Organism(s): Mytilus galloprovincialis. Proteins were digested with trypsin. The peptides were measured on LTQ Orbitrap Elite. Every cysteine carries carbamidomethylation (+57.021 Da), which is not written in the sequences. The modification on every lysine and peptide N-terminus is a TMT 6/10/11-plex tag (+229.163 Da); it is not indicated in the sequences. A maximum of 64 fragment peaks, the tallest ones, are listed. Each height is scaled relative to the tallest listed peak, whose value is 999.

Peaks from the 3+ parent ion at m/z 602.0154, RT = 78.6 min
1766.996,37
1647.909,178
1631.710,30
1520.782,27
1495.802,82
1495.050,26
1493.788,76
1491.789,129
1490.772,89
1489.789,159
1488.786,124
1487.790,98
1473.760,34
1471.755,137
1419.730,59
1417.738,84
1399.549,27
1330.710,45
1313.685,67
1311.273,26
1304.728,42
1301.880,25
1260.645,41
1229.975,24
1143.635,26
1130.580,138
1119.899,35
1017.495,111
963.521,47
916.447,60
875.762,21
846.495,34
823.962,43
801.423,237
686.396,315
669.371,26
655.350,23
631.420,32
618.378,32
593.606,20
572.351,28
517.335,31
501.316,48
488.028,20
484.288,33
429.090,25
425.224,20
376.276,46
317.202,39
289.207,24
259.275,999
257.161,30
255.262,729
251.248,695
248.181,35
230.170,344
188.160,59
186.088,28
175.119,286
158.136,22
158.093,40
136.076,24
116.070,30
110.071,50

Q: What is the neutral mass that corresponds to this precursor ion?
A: First m/z − 1.00728, then × 3: 1803.024 Da.

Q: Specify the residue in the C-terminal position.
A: Arginine, R.

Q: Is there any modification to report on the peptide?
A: No, nothing to report.

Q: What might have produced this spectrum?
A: SKLTDDNANLVR
P(correct): 0.99
Not ruled out: none

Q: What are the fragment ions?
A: 158.093 y1-NH3 | 175.119 y1 | 230.170 cleaved tag | 257.161 y2-NH3 | 289.207 a1 | 317.202 b1 | 484.288 y4-NH3 | 501.316 y4 | 572.351 y5 | 669.371 y6-NH3 | 686.396 y6 | 801.423 y7 | 916.447 y8 | 1017.495 y9 | 1130.580 y10

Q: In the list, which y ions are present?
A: y1, y4, y5, y6, y7, y8, y9 and y10.

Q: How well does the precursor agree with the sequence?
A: Taking 602.0158 as the calculated m/z, the error equals -0.7 ppm.

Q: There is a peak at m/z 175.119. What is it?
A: m/z 175.119 is y1: the last residue (R), charge 1+.

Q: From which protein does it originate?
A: Uncharacterized protein (MGAL_10B076897, A0A8B6DI09), residues 348 to 359.